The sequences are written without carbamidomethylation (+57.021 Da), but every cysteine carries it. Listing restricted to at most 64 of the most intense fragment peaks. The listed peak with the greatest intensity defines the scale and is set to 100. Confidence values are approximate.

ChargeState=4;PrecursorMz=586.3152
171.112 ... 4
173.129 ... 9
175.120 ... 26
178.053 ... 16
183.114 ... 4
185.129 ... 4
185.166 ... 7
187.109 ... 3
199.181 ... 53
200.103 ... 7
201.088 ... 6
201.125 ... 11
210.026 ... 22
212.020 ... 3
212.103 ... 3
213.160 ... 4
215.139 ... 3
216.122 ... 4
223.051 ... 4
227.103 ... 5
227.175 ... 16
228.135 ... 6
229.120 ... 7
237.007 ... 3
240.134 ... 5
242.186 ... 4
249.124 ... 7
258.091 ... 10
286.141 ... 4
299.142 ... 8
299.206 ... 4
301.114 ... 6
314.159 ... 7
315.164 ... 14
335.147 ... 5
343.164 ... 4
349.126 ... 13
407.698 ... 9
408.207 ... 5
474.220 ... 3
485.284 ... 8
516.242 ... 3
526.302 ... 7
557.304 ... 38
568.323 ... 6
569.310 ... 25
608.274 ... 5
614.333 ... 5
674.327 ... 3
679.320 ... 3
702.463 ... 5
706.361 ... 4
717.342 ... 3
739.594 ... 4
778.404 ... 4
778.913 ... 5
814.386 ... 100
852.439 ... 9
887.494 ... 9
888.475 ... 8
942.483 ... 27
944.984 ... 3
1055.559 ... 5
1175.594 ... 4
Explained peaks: 175.12 is y_1, 199.18 is a_2, 201.13 is internal ID-CO, 227.18 is b_2, 229.12 is internal ID, 242.19 is internal IK, 258.09 is internal PC, 286.14 is internal PST, 301.11 is internal DNA, 315.16 is internal KEG, 343.16 is internal IDN, 407.70 is y_7++, 485.28 is internal GWIK, 557.30 is y_5, 717.34 is y_6, 778.40 is y_13++, 778.91 is y_13++ 13C, 814.39 is y_7, 942.48 is y_8, 1055.56 is y_9
Match: IIIDNAFKEGWIKPCPPSTR
Confidence: 90%
Other candidates: none found
Modified residues: only the fixed ones | Molecular formula: C107H168N28O29S | Precursor mass error: +2.7 ppm | Explained intensity: 56% | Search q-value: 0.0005 | Organism: Saccharomyces cerevisiae | Observed mass: 2341.232 Da | Order not fixed by the main ion series: I3-F7, K8-W11, P16-T19

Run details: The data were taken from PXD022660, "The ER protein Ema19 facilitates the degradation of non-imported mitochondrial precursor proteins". Species listed for the study: Chlamydomonas reinhardtii and Saccharomyces cerevisiae. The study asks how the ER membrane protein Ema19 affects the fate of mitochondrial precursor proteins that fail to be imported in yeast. The sample: material: cell lysate; medium: full medium with 2% glucose; extract: GFP-Trap co-immunoprecipitation, on-bead tryptic digest. Digestion enzyme: trypsin. Mass spectrometer used: Q Exactive HF. Fragment m/z values are singly charged equivalents where a charge could be assigned, and as recorded otherwise.